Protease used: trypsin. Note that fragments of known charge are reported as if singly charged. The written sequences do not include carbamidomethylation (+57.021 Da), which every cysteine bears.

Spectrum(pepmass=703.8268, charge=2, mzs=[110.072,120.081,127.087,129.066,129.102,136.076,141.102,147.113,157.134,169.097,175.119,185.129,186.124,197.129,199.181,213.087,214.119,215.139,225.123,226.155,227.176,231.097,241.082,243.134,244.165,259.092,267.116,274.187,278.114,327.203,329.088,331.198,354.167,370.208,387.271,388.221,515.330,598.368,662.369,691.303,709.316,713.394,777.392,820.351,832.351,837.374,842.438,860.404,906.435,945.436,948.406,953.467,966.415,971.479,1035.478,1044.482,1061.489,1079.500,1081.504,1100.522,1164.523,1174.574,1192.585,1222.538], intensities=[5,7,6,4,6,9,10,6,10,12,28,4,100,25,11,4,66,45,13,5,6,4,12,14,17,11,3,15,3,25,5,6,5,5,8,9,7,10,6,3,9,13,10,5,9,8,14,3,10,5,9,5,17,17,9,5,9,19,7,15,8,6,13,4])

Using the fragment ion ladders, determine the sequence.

Precursor m/z = 703.8268, charge = 2+, neutral mass = 1405.639 Da.

y ions read from the C-terminal end; the starting point is water plus a proton (19.018):
y1 175.119: +156.101 = R
y2 274.187: +99.068 = V
y3 387.271: +113.084 = L/I
y4 515.330: +128.059 = Q
y5 662.369: +147.039 = M(+15.99)
y6 777.392: +115.023 = D
y7 906.435: +129.043 = E
y8 1035.478: +129.043 = E
y9 1164.523: +129.045 = E
Beyond the last y ion, up to the whole peptide (MH+): 242.12 = a gap that may be E + L/I, or K + N (this step gives no order)

Partial sequence: (242.12 Da)EEEDM[Oxidation]QLVR. Leu and Ile weigh the same, so both are written L.

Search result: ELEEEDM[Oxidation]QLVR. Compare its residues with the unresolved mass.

242.12 = EL (calculated 242.127)
Whole peptide: calculated 1405.640 Da, measured 1405.639.

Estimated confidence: near certain, 99%
What each peak is: 175.12: y1, 215.14: a2, 225.12: b2-H2O, 243.13: b2, 274.19: y2, 354.17: b3-H2O, 387.27: y3, 515.33: y4, 598.37: y5-CH4SO, 662.37: y5, 713.39: y6-CH4SO, 777.39: y6, 842.44: y7-CH4SO, 906.44: y7, 971.48: y8-CH4SO, 1035.48: y8, 1100.52: y9-CH4SO, 1164.52: y9